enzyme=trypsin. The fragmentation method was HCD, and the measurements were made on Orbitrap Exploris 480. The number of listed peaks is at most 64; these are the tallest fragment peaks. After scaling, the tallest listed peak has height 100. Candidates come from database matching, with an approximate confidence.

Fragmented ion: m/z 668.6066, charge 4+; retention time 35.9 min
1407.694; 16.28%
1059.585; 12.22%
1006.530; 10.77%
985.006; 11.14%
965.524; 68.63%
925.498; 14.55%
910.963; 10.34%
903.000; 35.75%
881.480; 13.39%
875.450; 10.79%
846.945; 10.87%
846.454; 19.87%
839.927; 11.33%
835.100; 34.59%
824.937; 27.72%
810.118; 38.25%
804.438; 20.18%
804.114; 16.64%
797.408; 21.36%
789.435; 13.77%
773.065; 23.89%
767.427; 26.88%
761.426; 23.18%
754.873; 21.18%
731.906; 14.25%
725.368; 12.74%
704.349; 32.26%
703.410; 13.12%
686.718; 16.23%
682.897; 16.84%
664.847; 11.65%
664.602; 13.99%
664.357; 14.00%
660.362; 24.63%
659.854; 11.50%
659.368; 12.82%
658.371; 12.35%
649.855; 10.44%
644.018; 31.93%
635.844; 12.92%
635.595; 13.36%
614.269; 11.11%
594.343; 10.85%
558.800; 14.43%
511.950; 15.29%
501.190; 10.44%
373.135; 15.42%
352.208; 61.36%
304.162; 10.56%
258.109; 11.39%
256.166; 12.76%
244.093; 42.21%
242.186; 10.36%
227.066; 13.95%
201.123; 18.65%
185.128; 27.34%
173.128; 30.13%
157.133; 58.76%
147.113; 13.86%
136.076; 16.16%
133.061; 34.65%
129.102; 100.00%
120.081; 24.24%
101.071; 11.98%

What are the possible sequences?
DQEQLKPALDAFQKQIDERISAK
Conf.: 0.99

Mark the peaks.
| m/z | ion |
|---|---|
| 147.11 | y1 |
| 703.41 | y6 |
| 352.21 | y6++ |
| 1059.59 | y9 |
| 594.34 | y10++ |
| 658.37 | y11++ |
| 731.91 | y12++ |
| 767.43 | y13++ |
| 511.95 | y13+++ |
| 824.94 | y14++ |
| 881.48 | y15++ |
| 965.52 | y17++ |
| 644.02 | y17+++ |
| 686.72 | y18+++ |
| 810.12 | y21+++ |
| 244.09 | b2 |
| 373.14 | b3 |
| 501.19 | b4 |
| 985.01 | b17++ |
| 129.10 | y1-H2O |
| 201.12 | y2-NH3 |
| 649.86 | y11-NH3++ |
| 227.07 | b2-NH3 |
| 1006.53 | b9-NH3 |
| 664.36 | precursor-NH3++++ |
| 157.13 | AL-CO internal |
| 185.13 | AL internal |
| 242.19 | LK internal |
| 258.11 | QE internal |
| 101.07 | imm. Q |
| 120.08 | imm. F |
| 664.60 | precursor-NH3++++ M+1 |
| 664.85 | precursor-NH3++++ M+2 |

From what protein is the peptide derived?
Peptidyl-prolyl cis-trans isomerase (Amuc_1282, B2URM2), residues 95 to 117.

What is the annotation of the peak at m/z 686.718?
Ion: y18+++. m/z: 686.718. Corresponds to the last 18 residues (KPALDAFQKQIDERISAK), charge 3+.